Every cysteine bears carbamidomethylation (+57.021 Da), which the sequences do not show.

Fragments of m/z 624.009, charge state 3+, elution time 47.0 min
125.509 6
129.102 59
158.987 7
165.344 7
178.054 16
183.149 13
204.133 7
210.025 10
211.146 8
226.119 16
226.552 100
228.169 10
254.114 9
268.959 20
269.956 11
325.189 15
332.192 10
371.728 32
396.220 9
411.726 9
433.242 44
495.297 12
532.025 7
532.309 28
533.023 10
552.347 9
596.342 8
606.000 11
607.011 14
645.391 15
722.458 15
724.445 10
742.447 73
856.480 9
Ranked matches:
#1 KVPMVSPSSTNPLVTQGK (confidence 0.85)
#2 KVPM[Oxidation]VSPASTNPLVTQGK (confidence 0.05)
Theoretical neutral mass: 1869.0030 Da
Explained intensity: 51%
Cleavages seen: 8 of 17
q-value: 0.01
Protein match: Branched-chain amino acid ABC transporter substrate-binding protein (CBS1_05025, A0ABX5QS27)
Location: 111-128
Species: Fervidobacterium changbaicum
Order not fixed by the main ion series: K1-V2, P3-T10, G17-K18
Annotation (top candidate):
- 129.102: y1-H2O
- 204.133: y2
- 211.146: b2-NH3
- 228.169: b2
- 325.189: int(NPL)
- 332.192: y3
- 371.728: y7^2
- 433.242: y4
- 532.309: y5
- 596.342: int(PLVTQG)
- 645.391: y6
- 724.445: y7-H2O
- 742.447: y7
- 856.480: y8

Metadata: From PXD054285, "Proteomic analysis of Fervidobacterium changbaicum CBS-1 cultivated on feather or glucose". The sample was prepared from Fervidobacterium changbaicum. Sample conditions: strain: CBS-1; genome: CP026721. Protease: trypsin. For these measurements the instrument was Orbitrap Exploris 480.